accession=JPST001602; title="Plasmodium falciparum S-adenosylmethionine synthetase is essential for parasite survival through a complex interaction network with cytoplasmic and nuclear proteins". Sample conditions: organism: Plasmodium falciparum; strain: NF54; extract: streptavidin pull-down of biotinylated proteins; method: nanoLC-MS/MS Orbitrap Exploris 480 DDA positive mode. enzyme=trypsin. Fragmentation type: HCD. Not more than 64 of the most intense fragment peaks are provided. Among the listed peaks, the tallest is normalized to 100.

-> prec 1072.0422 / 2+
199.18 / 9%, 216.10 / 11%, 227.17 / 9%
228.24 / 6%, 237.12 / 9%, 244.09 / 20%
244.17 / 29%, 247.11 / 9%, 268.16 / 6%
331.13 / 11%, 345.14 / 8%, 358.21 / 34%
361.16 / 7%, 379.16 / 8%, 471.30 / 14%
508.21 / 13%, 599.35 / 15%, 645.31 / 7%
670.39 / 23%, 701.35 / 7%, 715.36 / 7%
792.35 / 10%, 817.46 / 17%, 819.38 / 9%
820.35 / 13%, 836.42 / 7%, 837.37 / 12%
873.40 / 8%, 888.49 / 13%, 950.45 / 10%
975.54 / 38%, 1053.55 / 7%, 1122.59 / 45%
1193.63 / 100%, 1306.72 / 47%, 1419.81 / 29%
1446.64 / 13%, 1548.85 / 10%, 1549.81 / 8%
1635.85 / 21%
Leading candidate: YTNESELIAFSAFAQINPK (99%)
Formula: C98H147N23O31; Mass error: +3.0 ppm; Share of listed intensity explained: 83%; Bond coverage: 15 of 18; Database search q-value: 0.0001; Precursor neutral mass: 2142.070 Da
Identified fragments: 199.18 -> internal-LI-CO, 216.10 -> internal-TN, 227.17 -> internal-LI, 237.12 -> a2, 244.09 -> internal-NE, 244.17 -> y2, 247.11 -> b2-H2O, 331.13 -> internal-NES, 345.14 -> internal-TNE, 358.21 -> y3, 361.16 -> b3-H2O, 379.16 -> b3, 471.30 -> y4, 508.21 -> b4, 599.35 -> y5, 670.39 -> y6, 817.46 -> y7, 820.35 -> b7-NH3, 837.37 -> b7, 888.49 -> y8, 950.45 -> b8, 975.54 -> y9, 1122.59 -> y10, 1193.63 -> y11, 1306.72 -> y12, 1419.81 -> y13, 1548.85 -> y14